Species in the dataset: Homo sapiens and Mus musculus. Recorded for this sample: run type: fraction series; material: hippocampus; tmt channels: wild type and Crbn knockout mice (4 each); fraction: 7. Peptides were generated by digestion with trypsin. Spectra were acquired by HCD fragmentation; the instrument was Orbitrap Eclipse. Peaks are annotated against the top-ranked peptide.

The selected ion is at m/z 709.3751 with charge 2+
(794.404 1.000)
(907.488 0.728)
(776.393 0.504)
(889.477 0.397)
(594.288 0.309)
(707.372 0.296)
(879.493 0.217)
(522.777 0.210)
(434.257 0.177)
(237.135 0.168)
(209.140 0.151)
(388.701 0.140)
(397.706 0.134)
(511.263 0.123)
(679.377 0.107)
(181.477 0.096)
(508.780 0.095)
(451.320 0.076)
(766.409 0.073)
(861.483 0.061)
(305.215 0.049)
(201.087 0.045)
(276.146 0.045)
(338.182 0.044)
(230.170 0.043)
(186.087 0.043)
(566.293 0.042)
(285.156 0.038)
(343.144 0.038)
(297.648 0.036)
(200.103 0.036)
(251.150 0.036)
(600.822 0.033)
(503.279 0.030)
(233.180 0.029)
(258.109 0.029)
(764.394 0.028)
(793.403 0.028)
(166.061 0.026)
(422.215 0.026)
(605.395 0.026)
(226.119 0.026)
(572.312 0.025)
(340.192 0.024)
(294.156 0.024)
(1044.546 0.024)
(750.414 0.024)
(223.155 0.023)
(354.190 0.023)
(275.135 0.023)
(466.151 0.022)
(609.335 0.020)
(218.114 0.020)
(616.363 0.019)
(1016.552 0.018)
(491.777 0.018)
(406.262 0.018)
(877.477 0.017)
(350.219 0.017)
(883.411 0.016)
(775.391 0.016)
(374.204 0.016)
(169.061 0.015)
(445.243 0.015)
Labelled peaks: y2 (218.114); y3 (275.135); y4 (374.204); y5 (511.263); b1 (434.257); b2 (594.288); b3 (707.372); b4 (794.404); b5 (907.488); b6 (1044.546); b6(2+) (522.777); b7(2+) (572.312); b8(2+) (600.822); y2-H2O (200.103); y2-NH3 (201.087); y3-NH3 (258.109); b4-H2O (776.393); b5-H2O (889.477); a1 (406.262); a2 (566.293); a3 (679.377); a4 (766.409); a5 (879.493); a6 (1016.552); internal GQ (186.087); internal HV-CO (209.140); internal IH-CO (223.155); internal HV (237.135); internal IH (251.150); internal VGQ (285.156); internal HVG (294.156); internal SIH (338.182); internal IHV (350.219); internal HVGQ (422.215); intact tag (305.215)
Possible identities:
1. (tmtpro)-EC(cam)ISIHVGQA (0.99)
Modifications: a TMTpro tag on the N-terminus and carbamidomethylation on C2
Matched intensity: 81%
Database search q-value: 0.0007
Termini: one end was not made by the enzyme